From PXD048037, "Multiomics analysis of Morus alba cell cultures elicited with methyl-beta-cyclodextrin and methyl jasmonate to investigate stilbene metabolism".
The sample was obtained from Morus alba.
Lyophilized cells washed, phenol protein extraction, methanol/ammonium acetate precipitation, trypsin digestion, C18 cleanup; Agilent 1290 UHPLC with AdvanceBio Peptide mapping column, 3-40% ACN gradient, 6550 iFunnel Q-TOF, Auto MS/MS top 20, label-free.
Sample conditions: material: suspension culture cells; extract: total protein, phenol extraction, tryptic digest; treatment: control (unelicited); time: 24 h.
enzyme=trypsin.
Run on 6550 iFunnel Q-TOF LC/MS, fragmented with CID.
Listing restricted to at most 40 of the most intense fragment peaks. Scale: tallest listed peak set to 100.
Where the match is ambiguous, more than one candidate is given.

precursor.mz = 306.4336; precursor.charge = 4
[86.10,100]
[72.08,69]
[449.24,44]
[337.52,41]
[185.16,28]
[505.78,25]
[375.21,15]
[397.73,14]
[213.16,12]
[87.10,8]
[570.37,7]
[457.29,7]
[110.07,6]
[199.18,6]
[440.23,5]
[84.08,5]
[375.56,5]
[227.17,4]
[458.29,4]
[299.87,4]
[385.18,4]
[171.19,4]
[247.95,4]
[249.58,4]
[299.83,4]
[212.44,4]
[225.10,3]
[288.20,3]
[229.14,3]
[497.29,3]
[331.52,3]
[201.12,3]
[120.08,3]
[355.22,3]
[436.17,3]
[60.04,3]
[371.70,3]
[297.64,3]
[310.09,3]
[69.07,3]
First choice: VILCSHLGRPK [near certain, 98%]
PTMs: none | Calculated mass: 1221.7016 Da | Precursor mass error: +3.0 ppm | Cleavages seen: 6 of 10 | Protein: Phosphoglycerate kinase (L484_003013, W9QWX1) | Residues: 59-69 | Order not fixed by the main ion series: S5-H6, G8-K11
Labelled peaks:
[86.10,100] = L/I immonium
[72.08,69] = V immonium
[449.24,44] = y8^2
[337.52,41] = y9^3
[185.16,28] = a2
[505.78,25] = y9^2
[375.21,15] = y10^3
[397.73,14] = y7^2
[213.16,12] = b2
[87.10,8] = L/I immonium M+1
[570.37,7] = y5
[457.29,7] = y4
[110.07,6] = H immonium
[199.18,6] = internal IL-CO
[440.23,5] = y8-H2O^2
[84.08,5] = K-NH3 immonium
[375.56,5] = unknown
[227.17,4] = internal IL
[458.29,4] = unknown
[299.87,4] = unknown
[385.18,4] = unknown
[171.19,4] = unknown
[247.95,4] = unknown
[249.58,4] = unknown
[299.83,4] = y8^3
[212.44,4] = unknown
[225.10,3] = unknown
[288.20,3] = unknown
[229.14,3] = y4^2
[497.29,3] = unknown
[331.52,3] = unknown
[201.12,3] = unknown
[120.08,3] = unknown
[355.22,3] = unknown
[436.17,3] = unknown
[60.04,3] = S immonium
[371.70,3] = unknown
[297.64,3] = unknown
[310.09,3] = unknown
[69.07,3] = unknown